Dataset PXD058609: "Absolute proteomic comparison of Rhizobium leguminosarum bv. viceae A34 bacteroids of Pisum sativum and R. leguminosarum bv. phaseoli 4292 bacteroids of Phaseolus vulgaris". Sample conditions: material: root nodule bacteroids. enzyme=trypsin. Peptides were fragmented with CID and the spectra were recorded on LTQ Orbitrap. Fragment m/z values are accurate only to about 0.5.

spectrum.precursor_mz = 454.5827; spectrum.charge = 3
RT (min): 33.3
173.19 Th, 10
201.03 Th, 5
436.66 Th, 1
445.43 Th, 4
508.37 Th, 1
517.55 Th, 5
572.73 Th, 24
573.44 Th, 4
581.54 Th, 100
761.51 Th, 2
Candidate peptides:
* SIQETTKQVAEK - 90%
Mods: none
Elemental formula: C57H100N16O22
Precursor mass error: +4.7 ppm
Share of listed intensity explained: 91%
Cleavages seen: 2 of 11
Organism: Rhizobium leguminosarum
Observed mass: 1360.726 Da
Fragment ions:
173.19 Th, 10 [a2]
201.03 Th, 5 [b2]
436.66 Th, 1 [none]
445.43 Th, 4 [none]
508.37 Th, 1 [none]
517.55 Th, 5 [y9 2+]
572.73 Th, 24 [y10-H2O 2+ or y10-NH3 2+]
573.44 Th, 4 [none]
581.54 Th, 100 [y10 2+]
761.51 Th, 2 [none]